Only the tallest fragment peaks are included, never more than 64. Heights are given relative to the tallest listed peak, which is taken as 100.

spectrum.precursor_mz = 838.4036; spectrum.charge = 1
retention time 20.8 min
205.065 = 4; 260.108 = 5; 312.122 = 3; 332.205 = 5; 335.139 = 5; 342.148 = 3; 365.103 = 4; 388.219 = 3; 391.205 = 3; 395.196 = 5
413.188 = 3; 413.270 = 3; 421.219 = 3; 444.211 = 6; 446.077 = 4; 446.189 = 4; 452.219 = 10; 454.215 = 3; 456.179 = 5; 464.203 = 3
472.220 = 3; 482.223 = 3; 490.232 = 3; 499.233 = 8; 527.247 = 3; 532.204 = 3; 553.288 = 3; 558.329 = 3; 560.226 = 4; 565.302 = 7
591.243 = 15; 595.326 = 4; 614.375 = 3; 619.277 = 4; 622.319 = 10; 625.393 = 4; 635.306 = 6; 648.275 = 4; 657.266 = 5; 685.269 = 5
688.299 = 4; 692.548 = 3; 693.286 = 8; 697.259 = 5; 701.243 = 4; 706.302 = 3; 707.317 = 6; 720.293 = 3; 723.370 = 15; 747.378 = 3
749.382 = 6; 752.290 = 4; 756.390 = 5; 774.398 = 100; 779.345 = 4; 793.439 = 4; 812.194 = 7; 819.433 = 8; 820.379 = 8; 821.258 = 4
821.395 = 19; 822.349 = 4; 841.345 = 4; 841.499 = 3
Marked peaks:
m/z 388.219: y4-CH4SO
m/z 395.196: y3
m/z 444.211: b5
m/z 452.219: y4
m/z 527.247: b6-CH4SO
m/z 558.329: y6-CH4SO
m/z 565.302: y5
m/z 591.243: b6
m/z 622.319: y6
m/z 723.370: y7
m/z 774.398: precursor-CH4SO
m/z 820.379: precursor-H2O
Peptide call: DTGIGM[+15.9949]TK (confident, 99%)
Chemical formula: C33H59N9O14S
Calculated monoisotopic mass: 837.3902 Da
Error: +7.3 ppm
Cleavages seen: 6 of 7
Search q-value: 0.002
Measured neutral mass: 837.396 Da

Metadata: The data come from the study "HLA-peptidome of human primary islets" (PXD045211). Sample species: Homo sapiens. Islets lysed by bead beating in IGEPAL buffer; HLA-I complexes immunoprecipitated with W6/32 beads, peptides acid-eluted, 5 kDa filtered, C18 cleaned; nanoElute Aurora C18 60 min gradient on timsTOF SCP, DDA-PASEF. Recorded for this sample: material: pancreatic islets; clinical group: non-diabetic donor; treatment: none (untreated); extract: HLA class I-bound peptides (W6/32 immunoprecipitation). The spectra come from peptides that were not subjected to protease digestion. The mass spectrometer was timsTOF SCP.